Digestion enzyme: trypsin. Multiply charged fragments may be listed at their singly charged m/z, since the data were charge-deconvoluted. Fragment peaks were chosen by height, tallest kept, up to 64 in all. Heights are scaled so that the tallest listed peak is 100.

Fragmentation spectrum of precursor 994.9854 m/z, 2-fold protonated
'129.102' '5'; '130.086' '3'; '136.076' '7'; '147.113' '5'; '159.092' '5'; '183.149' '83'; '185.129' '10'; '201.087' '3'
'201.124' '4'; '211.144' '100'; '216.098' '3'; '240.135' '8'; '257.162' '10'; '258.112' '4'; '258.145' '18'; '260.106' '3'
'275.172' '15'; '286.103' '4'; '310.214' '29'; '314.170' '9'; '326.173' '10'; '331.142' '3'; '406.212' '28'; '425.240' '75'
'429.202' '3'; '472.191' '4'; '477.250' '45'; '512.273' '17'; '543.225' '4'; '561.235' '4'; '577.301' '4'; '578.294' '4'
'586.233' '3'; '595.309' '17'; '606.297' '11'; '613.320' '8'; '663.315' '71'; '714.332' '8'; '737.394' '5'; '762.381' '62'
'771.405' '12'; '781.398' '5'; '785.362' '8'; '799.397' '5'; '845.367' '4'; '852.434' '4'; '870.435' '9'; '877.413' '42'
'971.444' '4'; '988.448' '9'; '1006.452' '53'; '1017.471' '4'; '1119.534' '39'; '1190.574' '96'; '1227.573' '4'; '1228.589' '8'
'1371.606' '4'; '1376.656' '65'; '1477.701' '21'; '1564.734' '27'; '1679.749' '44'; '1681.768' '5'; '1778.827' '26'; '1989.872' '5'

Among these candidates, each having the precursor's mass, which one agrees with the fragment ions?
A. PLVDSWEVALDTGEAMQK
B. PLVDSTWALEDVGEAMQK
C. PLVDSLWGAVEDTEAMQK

Choice B, PLVDSTWALEDVGEAMQK. b and y ions matched to peaks: 14 for A, 23 for B and 13 for C.

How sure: 99%
Ions assigned: y1-H2O at 129.102, y1-NH3 at 130.086, y1 at 147.113, W immonium at 159.092, a2 at 183.149, int AL at 185.129, int EA at 201.087, b2 at 211.144, y2-H2O at 257.162, y2-NH3 at 258.145, int MQ at 260.106, y2 at 275.172, b3 at 310.214, int ALE at 314.170, int AMQ at 331.142, y3 at 406.212, b4 at 425.240, y4 at 477.250, b5 at 512.273, b6-H2O at 595.309, y5 at 606.297, b6 at 613.320, y6 at 663.315, y7 at 762.381, a7 at 771.405, b7 at 799.397, b8-H2O at 852.434, b8 at 870.435, y8 at 877.413, y9-H2O at 988.448, y9 at 1006.452, y10 at 1119.534, y11 at 1190.574, y12 at 1376.656, y13 at 1477.701, y14 at 1564.734, y15 at 1679.749, y16 at 1778.827